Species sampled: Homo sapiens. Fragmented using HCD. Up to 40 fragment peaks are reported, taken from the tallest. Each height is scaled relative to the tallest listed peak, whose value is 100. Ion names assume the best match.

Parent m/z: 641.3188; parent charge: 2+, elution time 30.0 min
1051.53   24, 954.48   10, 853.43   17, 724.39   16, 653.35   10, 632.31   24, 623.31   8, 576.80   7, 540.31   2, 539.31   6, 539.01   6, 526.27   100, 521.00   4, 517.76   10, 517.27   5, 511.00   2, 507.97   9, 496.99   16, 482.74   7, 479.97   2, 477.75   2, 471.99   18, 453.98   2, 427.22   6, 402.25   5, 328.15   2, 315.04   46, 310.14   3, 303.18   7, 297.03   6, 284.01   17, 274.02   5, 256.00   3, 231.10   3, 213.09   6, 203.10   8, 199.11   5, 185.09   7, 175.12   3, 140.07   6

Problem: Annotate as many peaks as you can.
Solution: 175.12 is y1; 303.18 is y2; 402.25 is y3; 539.31 is y4; 653.35 is y5; 724.39 is y6; 853.43 is y7; 427.22 is y7(2+); 954.48 is y8; 477.75 is y8(2+); 1051.53 is y9; 526.27 is y9(2+); 576.80 is y10(2+); 231.10 is b2; 328.15 is b3; 517.27 is y9-H2O(2+); 517.76 is y9-NH3(2+); 213.09 is b2-H2O; 310.14 is b3-H2O; 203.10 is a2; 632.31 is parent-H2O(2+); 199.11 is int. TP

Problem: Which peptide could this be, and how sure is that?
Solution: ETPTEANHVQR
Posterior probability: 0.99

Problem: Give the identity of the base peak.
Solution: Peak m/z 526.27 -> y9(2+): the last 9 residues (PTEANHVQR), charge 2+.

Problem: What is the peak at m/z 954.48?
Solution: mz=954.48; ion=y8; description=the last 8 residues (TEANHVQR), charge 1+

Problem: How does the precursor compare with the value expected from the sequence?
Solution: The calculated value is m/z 641.3127, and the resulting error is +9.4 ppm.